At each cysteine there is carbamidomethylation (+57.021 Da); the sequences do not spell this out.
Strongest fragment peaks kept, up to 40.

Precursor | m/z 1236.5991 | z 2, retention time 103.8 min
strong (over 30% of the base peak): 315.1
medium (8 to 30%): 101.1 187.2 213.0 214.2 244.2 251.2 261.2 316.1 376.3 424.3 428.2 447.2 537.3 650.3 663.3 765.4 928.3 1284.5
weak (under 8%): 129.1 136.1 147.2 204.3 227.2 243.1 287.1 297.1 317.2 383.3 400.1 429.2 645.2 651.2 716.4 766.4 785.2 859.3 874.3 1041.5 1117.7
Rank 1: ADQLPDYATDVNQLYDILYNK
Conf.: almost certain
Mods: none
Formula: C111H166N26O38
Precursor error: -0.8 ppm
Share of listed intensity explained: 65%
Bond coverage: 12 of 20
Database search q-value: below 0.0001
Neutral mass: 2471.184 Da
Annotated peaks: 315.1 b3, 244.2 y2-NH3, 537.3 y4, 428.2 b4, 261.2 y2, 650.3 y5, 424.3 y3, 187.2 b2, 765.4 y6, 928.3 y7, 287.1 a3, 400.1 a4, 429.2 b4 M+1, 147.2 y1, 874.3 b8, 136.1 immonium Y, 297.1 b3-H2O, 129.1 y1-H2O, 1041.5 y8, 651.2 y5 M+1, 766.4 y6 M+1, 243.1 y2-H2O

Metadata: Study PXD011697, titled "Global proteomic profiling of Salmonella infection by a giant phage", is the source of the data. The origin of the sample is Salmonella phage SPN3US. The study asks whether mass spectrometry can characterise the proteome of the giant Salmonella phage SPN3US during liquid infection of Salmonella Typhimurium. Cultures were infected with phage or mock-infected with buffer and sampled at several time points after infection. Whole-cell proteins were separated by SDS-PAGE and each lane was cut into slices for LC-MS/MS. Conditions of this sample: material: cells; medium: M9CA medium with glucose. Protein digestion was performed with trypsin. Spectra were acquired on Orbitrap Fusion Lumos. Fragment masses are of low resolution, good to about 0.5 m/z.